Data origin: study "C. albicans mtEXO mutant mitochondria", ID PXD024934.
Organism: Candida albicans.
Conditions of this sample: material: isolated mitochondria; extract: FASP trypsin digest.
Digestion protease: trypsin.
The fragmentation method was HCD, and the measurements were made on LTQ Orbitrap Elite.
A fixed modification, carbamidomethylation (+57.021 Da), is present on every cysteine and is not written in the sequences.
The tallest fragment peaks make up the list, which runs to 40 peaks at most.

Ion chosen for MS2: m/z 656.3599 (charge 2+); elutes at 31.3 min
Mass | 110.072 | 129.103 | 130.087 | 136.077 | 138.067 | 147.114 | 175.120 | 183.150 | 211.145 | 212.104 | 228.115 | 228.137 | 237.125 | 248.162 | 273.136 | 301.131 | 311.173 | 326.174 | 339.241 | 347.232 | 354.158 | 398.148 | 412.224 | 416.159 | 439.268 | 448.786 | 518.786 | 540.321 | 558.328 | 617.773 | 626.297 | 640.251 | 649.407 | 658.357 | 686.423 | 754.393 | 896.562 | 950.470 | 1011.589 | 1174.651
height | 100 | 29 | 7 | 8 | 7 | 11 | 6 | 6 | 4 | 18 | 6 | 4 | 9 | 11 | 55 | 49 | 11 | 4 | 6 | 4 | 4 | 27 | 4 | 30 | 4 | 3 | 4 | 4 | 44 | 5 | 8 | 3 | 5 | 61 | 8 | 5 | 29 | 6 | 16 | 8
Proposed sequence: HYDPIKPNVTK (confidence 99%)
PTMs: none
Precursor mass error: +5.3 ppm
From protein: Mitochondrial 37S ribosomal protein MRPS12 (CAALFM_C106070WA, Q5AA46)
Order taken from the database: P4-I5, P7-N8
Annotated peaks: 110.072 (imm(H)), 273.136 (a2), 301.131 (b2), 558.328 (y5), 416.159 (b3), 129.103 (y1-H2O), 896.562 (y8), 398.148 (b3-H2O), 212.104 (internal PN), 1011.589 (y9), 311.173 (internal PNV), 147.114 (y1), 248.162 (y2), 686.423 (y6), 1174.651 (y10), 626.297 (b5), 136.077 (imm(Y)), 130.087 (y1-NH3), 339.241 (internal PIK), 183.150 (internal PI-CO), 649.407 (internal PIKPNV), 754.393 (b6), 347.232 (y3), 540.321 (y5-H2O), 412.224 (internal PNVT), 326.174 (internal DPI), 439.268 (internal KPNV), 211.145 (internal PI), 448.786 (y8^2)